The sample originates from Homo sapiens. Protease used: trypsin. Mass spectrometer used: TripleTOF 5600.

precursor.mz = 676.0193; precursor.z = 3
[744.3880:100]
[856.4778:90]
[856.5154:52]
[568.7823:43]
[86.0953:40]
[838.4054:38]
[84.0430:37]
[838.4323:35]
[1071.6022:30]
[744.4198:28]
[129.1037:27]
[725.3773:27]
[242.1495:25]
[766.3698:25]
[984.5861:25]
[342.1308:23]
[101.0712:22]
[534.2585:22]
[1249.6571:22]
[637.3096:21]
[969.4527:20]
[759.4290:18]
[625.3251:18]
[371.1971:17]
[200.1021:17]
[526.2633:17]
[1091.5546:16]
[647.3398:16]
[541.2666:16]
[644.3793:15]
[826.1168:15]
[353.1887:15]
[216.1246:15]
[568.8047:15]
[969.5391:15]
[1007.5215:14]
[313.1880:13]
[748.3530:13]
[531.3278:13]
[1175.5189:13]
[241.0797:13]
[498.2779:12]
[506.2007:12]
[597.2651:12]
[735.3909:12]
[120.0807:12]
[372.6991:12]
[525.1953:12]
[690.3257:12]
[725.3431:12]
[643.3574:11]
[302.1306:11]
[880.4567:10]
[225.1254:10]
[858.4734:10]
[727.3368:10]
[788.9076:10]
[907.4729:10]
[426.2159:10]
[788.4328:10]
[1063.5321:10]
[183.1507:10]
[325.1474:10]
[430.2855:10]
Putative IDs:
1. DPEALAQLMLSIPLTNDGK (prob. 0.90)
Modified residues: none; Elemental formula: C88H148N22O30S; Theoretical neutral mass: 2025.0452 Da; Cleavages seen: 8 of 18; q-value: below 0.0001; Protein's organism: Homo sapiens; Measured neutral mass: 2025.036 Da
Ion assignments:
[744.3880:100] "y7"
[856.4778:90] "unknown"
[856.5154:52] "unknown"
[568.7823:43] "unknown"
[86.0953:40] "imm L/I"
[838.4054:38] "unknown"
[84.0430:37] "unknown"
[838.4323:35] "b8"
[1071.6022:30] "unknown"
[744.4198:28] "unknown"
[129.1037:27] "y1-H2O"
[725.3773:27] "unknown"
[242.1495:25] "unknown"
[766.3698:25] "unknown"
[984.5861:25] "unknown"
[342.1308:23] "b3"
[101.0712:22] "imm Q"
[534.2585:22] "y5"
[1249.6571:22] "unknown"
[637.3096:21] "unknown"
[969.4527:20] "b9"
[759.4290:18] "unknown"
[625.3251:18] "unknown"
[371.1971:17] "unknown"
[200.1021:17] "unknown"
[526.2633:17] "unknown"
[1091.5546:16] "unknown"
[647.3398:16] "y6"
[541.2666:16] "internal PLTND"
[644.3793:15] "unknown"
[826.1168:15] "unknown"
[353.1887:15] "unknown"
[216.1246:15] "unknown"
[568.8047:15] "unknown"
[969.5391:15] "unknown"
[1007.5215:14] "unknown"
[313.1880:13] "internal LAQ"
[748.3530:13] "unknown"
[531.3278:13] "unknown"
[1175.5189:13] "unknown"
[241.0797:13] "unknown"
[498.2779:12] "unknown"
[506.2007:12] "unknown"
[597.2651:12] "unknown"
[735.3909:12] "unknown"
[120.0807:12] "unknown"
[372.6991:12] "y7++"
[525.1953:12] "unknown"
[690.3257:12] "unknown"
[725.3431:12] "b7"
[643.3574:11] "unknown"
[302.1306:11] "y3-NH3"
[880.4567:10] "unknown"
[225.1254:10] "unknown"
[858.4734:10] "unknown"
[727.3368:10] "unknown"
[788.9076:10] "unknown"
[907.4729:10] "y17++"
[426.2159:10] "unknown"
[788.4328:10] "unknown"
[1063.5321:10] "unknown"
[183.1507:10] "unknown"
[325.1474:10] "unknown"
[430.2855:10] "unknown"